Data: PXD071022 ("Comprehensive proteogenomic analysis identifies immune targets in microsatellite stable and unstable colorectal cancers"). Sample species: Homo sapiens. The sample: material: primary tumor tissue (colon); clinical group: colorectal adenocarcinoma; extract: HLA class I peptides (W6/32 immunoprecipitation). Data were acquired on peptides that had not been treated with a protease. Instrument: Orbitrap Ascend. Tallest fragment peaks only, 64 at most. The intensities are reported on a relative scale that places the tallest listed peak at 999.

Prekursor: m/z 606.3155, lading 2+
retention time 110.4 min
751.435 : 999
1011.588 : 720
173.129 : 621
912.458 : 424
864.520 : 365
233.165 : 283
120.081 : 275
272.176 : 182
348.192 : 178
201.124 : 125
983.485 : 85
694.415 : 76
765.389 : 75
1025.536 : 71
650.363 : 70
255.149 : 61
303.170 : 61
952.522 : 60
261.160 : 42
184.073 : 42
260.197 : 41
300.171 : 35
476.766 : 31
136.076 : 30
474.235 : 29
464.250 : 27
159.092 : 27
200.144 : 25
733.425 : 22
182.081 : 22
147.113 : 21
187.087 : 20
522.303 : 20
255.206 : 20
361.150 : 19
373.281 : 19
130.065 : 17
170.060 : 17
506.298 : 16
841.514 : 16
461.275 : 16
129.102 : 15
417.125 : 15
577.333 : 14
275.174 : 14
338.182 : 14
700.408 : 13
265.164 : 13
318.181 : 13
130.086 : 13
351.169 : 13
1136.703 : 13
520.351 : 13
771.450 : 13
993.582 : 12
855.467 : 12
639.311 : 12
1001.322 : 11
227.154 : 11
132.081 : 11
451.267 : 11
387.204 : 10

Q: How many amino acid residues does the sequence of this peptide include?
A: Residues: 9.

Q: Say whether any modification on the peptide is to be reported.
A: No modification to report.

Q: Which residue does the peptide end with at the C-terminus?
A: Tyrosine, written Y.

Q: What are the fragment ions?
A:
Imm-F: 120.081
Imm-Y: 136.076
Imm-W: 159.092
y1: 182.081
a2: 272.176
b2: 300.171
y2: 338.182
y3: 451.267
y4: 522.303
y5: 650.363
y6: 765.389
y7: 912.458
y8: 1025.536

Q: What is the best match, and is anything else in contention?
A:
  WIFDQALRY | 0.99
Apparently also in the isolation window: SIFIGSSFILK, charge 2, m/z 606.36; its peaks: y1 147.113, b2 201.124, y2 260.197, b3 348.192, y3 373.281, b4 461.275, y4 520.351, y6 694.415, y7 751.435, y8 864.520, y9 1011.588